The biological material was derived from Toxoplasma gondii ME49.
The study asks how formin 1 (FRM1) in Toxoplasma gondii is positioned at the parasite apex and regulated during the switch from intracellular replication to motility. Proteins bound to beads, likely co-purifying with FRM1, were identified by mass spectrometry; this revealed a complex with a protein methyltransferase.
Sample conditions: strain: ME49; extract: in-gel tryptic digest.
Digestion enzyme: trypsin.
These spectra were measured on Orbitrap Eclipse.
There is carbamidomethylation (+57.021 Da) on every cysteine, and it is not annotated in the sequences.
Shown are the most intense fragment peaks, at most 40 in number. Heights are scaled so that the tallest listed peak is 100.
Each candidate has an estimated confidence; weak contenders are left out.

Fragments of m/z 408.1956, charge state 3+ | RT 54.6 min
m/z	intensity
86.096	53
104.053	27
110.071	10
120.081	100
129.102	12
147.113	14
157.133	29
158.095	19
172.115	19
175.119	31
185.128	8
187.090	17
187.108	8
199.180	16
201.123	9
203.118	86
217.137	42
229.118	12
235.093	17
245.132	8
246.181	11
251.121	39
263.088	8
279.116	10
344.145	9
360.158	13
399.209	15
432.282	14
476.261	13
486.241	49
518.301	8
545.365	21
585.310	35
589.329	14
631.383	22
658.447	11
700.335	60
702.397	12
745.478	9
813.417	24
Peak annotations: y1 +R (175.119), y3 +SH (399.209), y4 +S (486.241), y5 +V (585.310), y6 +D (700.335), y7 +L (813.417), b2 +FM (279.116), a2 (251.121), VS internal (187.108), LD-CO internal (201.123), ML-CO internal (217.137), LD internal (229.118), MM-CO internal (235.093), ML internal (245.132), MM internal (263.088), MLD internal (360.158), Imm-L/I (86.096), Imm-M (104.053), Imm-H (110.071), Imm-F (120.081)
Interpretation: FMMLDVSSHR
Assignment confidence: 0.99
Formula: C52H83N15O15S2
Error: +1.2 ppm
Matched intensity: 61%
Bonds covered: 7 of 9
Organism: Toxoplasma gondii
Observed mass: 1221.565 Da
Residues whose order the peaks leave open: F1-M2, S8-H9